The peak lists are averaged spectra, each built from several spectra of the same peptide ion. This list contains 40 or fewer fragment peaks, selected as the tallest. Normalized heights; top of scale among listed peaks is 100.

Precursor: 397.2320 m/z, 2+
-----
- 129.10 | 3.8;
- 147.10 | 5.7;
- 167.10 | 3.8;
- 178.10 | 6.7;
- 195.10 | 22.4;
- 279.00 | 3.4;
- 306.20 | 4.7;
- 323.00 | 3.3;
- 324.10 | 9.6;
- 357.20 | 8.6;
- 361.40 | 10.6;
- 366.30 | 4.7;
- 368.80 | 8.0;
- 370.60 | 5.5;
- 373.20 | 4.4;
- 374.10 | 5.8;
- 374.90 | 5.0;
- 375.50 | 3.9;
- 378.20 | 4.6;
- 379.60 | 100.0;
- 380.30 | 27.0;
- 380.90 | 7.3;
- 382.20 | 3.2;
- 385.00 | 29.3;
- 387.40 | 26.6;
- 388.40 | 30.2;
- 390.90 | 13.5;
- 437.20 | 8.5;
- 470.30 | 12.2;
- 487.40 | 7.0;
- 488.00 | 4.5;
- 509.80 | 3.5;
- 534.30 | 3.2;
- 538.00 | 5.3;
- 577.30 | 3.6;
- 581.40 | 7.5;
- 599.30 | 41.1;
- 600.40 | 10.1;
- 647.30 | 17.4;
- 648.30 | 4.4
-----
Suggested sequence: GHELPIK [99%]
Mods: none | Calculated monoisotopic mass: 792.4494 Da | Explained intensity: 41% | Cleavages seen: 6 of 6 | Protein match: Uncharacterized protein C19F5.03 (SPBC19F5.03, O60162) | Position in protein: 301-307 | Organism: Schizosaccharomyces pombe | Residues the ladder does not order: none
Annotated peaks: 129.10 y1-H2O, 147.10 y1, 167.10 a2, 195.10 b2, 306.20 b3-H2O, 324.10 b3, 357.20 y3, 368.80 y6++, 388.40 p-H2O++, 437.20 b4, 470.30 y4, 534.30 b5, 581.40 y5-H2O, 599.30 y5, 600.40 y5 isotope, 647.30 b6, 648.30 b6 isotope

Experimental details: The sample material stems from Schizosaccharomyces pombe. Ions fragmented via CID. Low-resolution MS/MS; allow 0.5 m/z on fragment masses.